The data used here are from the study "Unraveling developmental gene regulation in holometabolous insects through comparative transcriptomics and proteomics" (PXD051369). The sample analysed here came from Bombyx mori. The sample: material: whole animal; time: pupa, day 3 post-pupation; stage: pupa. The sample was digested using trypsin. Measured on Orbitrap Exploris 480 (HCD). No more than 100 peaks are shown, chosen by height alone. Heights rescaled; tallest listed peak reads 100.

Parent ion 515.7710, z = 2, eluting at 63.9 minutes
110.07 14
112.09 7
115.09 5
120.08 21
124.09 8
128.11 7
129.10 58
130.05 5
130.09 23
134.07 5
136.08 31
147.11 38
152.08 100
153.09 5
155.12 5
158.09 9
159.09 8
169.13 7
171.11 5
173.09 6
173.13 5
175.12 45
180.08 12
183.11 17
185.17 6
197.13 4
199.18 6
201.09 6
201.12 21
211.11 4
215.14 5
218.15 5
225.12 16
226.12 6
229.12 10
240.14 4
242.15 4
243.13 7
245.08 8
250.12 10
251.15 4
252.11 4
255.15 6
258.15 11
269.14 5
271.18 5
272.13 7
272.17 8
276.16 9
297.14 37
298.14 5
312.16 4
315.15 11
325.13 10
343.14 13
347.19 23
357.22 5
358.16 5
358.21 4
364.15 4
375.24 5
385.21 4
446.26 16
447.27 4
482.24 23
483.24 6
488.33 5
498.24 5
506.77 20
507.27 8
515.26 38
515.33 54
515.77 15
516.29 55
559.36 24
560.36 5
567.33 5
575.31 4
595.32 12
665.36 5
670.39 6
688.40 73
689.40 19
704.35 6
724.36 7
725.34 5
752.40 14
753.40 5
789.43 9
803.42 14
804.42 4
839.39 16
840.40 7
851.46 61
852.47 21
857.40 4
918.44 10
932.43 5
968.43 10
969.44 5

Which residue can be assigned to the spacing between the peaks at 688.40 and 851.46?
The residue matching the gap of 163.06 is tyrosine (Y), residue mass 163.06.

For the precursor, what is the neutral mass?
In daltons, 1029.527, from (m/z − 1.00728) × 2.

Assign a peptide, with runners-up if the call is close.
(ac)-HYEALSLR
ID confidence: very likely, 85%
Other contenders: other (long shot, 15%)

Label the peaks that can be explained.
110.07 = imm. H | 112.09 = imm. R-NH3 | 136.08 = imm. Y | 152.08 = a1 | 153.09 = a1 13C | 158.09 = y1-NH3 | 175.12 = y1 | 180.08 = b1 | 271.18 = y2-NH3 | 315.15 = a2 | 325.13 = b2-H2O | 343.14 = b2 | 358.21 = y3-NH3 | 364.15 = YEA internal | 375.24 = y3 | 506.77 = p-H2O²⁺ | 507.27 = p-H2O²⁺ 13C | 515.77 = p²⁺ | 559.36 = y5 | 560.36 = y5 13C | 670.39 = y6-H2O | 688.40 = y6 | 689.40 = y6 13C | 851.46 = y7 | 852.47 = y7 13C

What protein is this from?
Protein transport protein SEC23 (A0A8R1WF59), residues 332 to 339; the same sequence is also encoded elsewhere (other genes: 1).

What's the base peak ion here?
The identity of the m/z 152.08 peak is a1: the first residue (H), charge 1+, minus CO.

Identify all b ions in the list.
b1 and b2.

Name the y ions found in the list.
y1, y3, y5, y6 and y7.